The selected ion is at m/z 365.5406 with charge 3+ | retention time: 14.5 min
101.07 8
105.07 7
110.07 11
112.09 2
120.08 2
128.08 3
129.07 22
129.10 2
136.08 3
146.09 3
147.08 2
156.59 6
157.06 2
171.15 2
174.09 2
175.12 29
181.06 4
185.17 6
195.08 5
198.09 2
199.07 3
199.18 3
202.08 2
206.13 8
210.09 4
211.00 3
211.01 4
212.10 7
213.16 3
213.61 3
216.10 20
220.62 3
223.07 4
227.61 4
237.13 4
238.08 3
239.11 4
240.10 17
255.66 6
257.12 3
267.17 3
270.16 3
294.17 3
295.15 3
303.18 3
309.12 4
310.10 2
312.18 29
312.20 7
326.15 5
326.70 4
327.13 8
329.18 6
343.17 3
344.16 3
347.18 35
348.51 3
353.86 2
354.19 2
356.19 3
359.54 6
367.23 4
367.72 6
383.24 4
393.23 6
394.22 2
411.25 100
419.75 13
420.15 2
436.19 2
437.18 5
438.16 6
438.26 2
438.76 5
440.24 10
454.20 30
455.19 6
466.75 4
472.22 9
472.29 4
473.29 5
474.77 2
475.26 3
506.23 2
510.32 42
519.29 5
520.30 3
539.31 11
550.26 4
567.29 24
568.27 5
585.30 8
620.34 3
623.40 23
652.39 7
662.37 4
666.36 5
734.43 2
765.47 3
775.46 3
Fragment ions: y3 411.25, y4 510.32, b4-H2O 454.20, y2 312.18, y1 175.12, b5-H2O 567.29, y5 623.40, internal QS 216.10, b2-NH3 240.10, y7²⁺ 419.75, imm(H) 110.07, b4 472.22, b3-NH3 327.13, a1 101.07, b5 585.30, y3²⁺ 206.13, y5²⁺ 312.20, y4²⁺ 255.66, y6-NH3²⁺ 367.72, internal LV-CO 185.17, internal SQL 329.18, parent-H2O³⁺ 359.54, y2²⁺ 156.59, b4-NH3 455.19, b5-NH3 568.27, b6-H2O 666.36, b3-H2O 326.15, b2-H2O 239.11, internal VH 237.13, y8-NH3²⁺ 475.26, y2-NH3 295.15, b2 257.12, b3 344.16, y2-H2O 294.17, internal LV 213.16, internal QS-H2O 198.09, imm(R-NH3) 112.09, y8-H2O²⁺ 474.77, y6-NH3 734.43, y3-NH3 394.22
Putative IDs:
1. QQSQLVVHR | 0.99
PTMs: none
Formula: C46H79N17O14
Calculated monoisotopic mass: 1093.5992 Da
Matched intensity: 64%
Bond coverage: 7 of 8
From protein: Zinc finger protein 544 (ZNF544, Q6NX49)
Species: Homo sapiens
Order not shown by the fragments: none

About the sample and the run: Organism: Homo sapiens. Experimental condition: strain: U2OS; material: cells; method: Q Exactive HF; fraction: F4. The proteins had been digested by trypsin. Peptides were fragmented with HCD.